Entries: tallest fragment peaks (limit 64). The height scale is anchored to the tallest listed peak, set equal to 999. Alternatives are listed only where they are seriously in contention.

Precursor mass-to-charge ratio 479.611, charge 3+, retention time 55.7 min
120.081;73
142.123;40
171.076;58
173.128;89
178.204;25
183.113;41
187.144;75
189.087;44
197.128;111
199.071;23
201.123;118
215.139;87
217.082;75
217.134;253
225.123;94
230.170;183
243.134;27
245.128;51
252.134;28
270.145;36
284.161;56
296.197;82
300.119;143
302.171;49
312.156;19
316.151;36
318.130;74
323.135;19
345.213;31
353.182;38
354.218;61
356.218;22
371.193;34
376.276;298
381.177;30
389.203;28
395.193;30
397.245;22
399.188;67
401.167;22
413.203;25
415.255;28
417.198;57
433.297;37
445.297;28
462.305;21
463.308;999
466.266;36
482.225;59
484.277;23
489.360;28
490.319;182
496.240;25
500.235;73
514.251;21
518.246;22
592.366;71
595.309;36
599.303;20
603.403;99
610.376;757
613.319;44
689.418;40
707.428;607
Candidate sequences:
#1 ITVTSEVPFSK[TMT6plex]: 0.99
Mods: a TMT 6/10/11-plex tag on K11
Molecular formula: C63[13C]4H110N13[15N]O20
Theoretical neutral mass: 1435.8125 Da
Share of listed intensity explained: 80%
Bonds covered: 6 of 10
Protein's organism: Mus musculus
Order not fixed by the main ion series: I1-T2, V3-T4, S5-V7
Marked peaks: 376.276 y_1 +K[TMT6plex], 463.308 y_2 +S, 610.376 y_3 +F, 707.428 y_4 +P, 354.218 y_4++, 215.139 b_2 +IT, 415.255 b_4 +VT, 445.297 y_2-H2O, 592.366 y_3-H2O, 689.418 y_4-H2O, 345.213 y_4-H2O++, 197.128 b_2-H2O, 296.197 b_3-H2O, 397.245 b_4-H2O, 484.277 b_5-H2O, 613.319 b_6-H2O, 187.144 a_2, 171.076 internal TS-H2O, 173.128 internal TV-CO, 183.113 internal TV-H2O, 189.087 internal TS, 199.071 internal SE-H2O, 201.123 internal TV, 217.082 internal SE, 217.134 internal PF-CO, 245.128 internal PF, 284.161 internal TVT-H2O, 300.119 internal TSE-H2O, 302.171 internal TVT, 316.151 internal SEV, 318.130 internal TSE, 389.203 internal TVTS, 413.203 internal SEVP, 417.198 internal VTSE, 120.081 imm F, 230.170 whole tag

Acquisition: Sampled organism(s): Mus musculus. Sample details: run type: fraction series; material: liver; genotype: Hlcs floxed; time: 24 h fasted; tmt mix: eGFP-injected control and iCre-injected Hlcs liver knockout; fraction: 13. Digestion protease: trypsin. Fragmentation was carried out by HCD, with Orbitrap Fusion Lumos as the instrument.